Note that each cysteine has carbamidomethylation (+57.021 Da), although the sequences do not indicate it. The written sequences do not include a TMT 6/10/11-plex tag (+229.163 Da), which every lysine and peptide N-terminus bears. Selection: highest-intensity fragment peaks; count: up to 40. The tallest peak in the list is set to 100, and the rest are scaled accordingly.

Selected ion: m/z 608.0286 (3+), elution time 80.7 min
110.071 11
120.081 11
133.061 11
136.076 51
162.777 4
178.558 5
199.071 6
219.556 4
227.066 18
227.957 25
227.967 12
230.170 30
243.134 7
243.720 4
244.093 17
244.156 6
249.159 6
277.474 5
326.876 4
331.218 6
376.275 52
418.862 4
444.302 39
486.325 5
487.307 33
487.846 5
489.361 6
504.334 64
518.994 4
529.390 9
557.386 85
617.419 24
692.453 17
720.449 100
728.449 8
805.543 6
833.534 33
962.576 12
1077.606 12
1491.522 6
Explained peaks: [(376.275, "y1 +K"), (504.334, "y2 +Q"), (617.419, "y3 +L"), (331.218, "b1 +T"), (444.302, "b2 +I"), (557.386, "b3 +I"), (720.449, "b4 +Y"), (833.534, "b5 +I"), (962.576, "b6 +E"), (1077.606, "b7 +D"), (486.325, "y2-18"), (487.307, "y2-17"), (244.156, "y2-17^2"), (728.449, "y4-17"), (529.390, "a3"), (692.453, "a4"), (805.543, "a5"), (243.134, "int IE"), (244.093, "int DQ"), (136.076, "imm(Y)"), (230.170, "tag ion")]
Peptide: TIIYIEDQLQK
Probability: 99%
Alternative assignments: none
Mods: only the fixed ones; Mass error: -0.8 ppm; Share of listed intensity explained: 80%; Cleavages seen: 10 of 10; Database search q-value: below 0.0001

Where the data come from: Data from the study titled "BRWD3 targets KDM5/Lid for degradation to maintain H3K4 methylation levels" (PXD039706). The analysed material came from Drosophila melanogaster. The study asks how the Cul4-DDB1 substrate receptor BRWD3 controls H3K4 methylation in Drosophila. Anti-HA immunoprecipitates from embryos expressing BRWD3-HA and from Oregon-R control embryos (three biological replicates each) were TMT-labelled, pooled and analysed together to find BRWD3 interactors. enzyme=trypsin. Recorded with HCD fragmentation (instrument: Orbitrap Fusion).